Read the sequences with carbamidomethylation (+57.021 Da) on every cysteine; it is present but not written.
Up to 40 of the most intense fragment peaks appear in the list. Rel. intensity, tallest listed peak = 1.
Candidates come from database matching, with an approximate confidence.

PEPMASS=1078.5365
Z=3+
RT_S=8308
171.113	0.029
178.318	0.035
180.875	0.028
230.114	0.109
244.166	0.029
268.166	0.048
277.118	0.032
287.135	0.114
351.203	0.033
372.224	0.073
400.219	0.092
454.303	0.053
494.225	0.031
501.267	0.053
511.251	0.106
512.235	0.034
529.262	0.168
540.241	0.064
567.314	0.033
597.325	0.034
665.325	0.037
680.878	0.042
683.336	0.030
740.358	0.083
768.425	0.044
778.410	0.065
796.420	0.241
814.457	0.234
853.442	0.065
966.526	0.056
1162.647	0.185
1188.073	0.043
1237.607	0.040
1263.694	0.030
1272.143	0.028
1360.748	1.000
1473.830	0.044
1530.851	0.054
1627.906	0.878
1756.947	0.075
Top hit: FEVGDLVVGATGWQSHCICEGHNLIPLPK
Assignment confidence: 60%
Other possibilities: none of these (confidence 40%)
Fragment ions: 244.166 is y(2); 277.118 is b(2); 454.303 is y(4); 1188.073 is y(21)^2; 1237.607 is y(22)^2
Further peaks fit a co-eluting peptide: TQGLEPGLPTPVIITVYSDR, 2+, precursor 1078.58. Ions: 230.114 is b(2); 287.135 is b(3); 400.219 is b(4); 529.262 is b(5); 540.241 is y(4); 683.336 is b(7); 740.358 is y(6); 796.420 is b(8); 853.442 is y(7); 966.526 is y(8); 1162.647 is y(10); 1263.694 is y(11); 1360.748 is y(12); 1473.830 is y(13); 1530.851 is y(14); 1627.906 is y(15); 1756.947 is y(16)

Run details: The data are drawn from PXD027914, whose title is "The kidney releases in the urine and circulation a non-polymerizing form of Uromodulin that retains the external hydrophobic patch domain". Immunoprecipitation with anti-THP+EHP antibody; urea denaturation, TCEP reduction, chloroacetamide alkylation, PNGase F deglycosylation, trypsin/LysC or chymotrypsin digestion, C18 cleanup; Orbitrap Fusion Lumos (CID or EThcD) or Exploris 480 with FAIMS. Experimental condition: organism: Homo sapiens; method: Orbitrap Fusion Lumos, trypsin digest, EThcD. Protease: trypsin. The fragmentation method was HCD.